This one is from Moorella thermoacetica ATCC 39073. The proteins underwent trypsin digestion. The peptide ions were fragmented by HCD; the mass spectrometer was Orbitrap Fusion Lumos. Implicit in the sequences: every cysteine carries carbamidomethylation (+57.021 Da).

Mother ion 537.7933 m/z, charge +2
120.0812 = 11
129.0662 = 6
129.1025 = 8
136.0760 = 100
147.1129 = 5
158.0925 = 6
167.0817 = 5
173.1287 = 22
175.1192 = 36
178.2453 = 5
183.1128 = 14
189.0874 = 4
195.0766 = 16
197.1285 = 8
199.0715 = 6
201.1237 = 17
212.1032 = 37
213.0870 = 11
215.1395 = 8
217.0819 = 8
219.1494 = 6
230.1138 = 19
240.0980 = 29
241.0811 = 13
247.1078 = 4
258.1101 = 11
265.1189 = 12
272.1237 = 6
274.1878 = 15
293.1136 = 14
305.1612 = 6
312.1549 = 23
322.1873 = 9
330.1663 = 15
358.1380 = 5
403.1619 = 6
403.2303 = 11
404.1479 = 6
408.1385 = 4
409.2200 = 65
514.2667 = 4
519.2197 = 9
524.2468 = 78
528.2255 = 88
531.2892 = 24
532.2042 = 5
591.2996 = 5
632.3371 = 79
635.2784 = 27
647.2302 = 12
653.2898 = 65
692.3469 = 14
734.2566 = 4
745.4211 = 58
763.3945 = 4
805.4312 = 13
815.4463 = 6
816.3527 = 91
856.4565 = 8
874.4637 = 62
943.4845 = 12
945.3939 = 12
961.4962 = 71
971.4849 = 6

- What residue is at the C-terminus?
  Arginine, i.e. R.

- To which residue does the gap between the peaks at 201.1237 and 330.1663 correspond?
  The distance between the peaks is 129.0426, which fits the residue mass of glutamate (E), 129.0426.

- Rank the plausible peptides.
  LSELTQEVR
Assignment confidence: confident, 99%
Other contenders: none found

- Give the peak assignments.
    158.09 y1-NH3
  173.13 a2
  175.12 y1
  183.11 b2-H2O
  201.12 b2
  274.19 y2
  312.15 b3-H2O
  330.17 b3
  403.23 y3
  514.27 y4-NH3
  531.29 y4
  632.34 y5
  745.42 y6
  856.46 y7-H2O
  874.46 y7
  943.48 y8-H2O
  961.50 y8
Likely interfering peptide: QEYEDSFR (2+, m/z 537.23): b2 258.11, y2 322.19, y3 409.22, y4 524.25, y5 653.29, y6 816.35, y7 945.39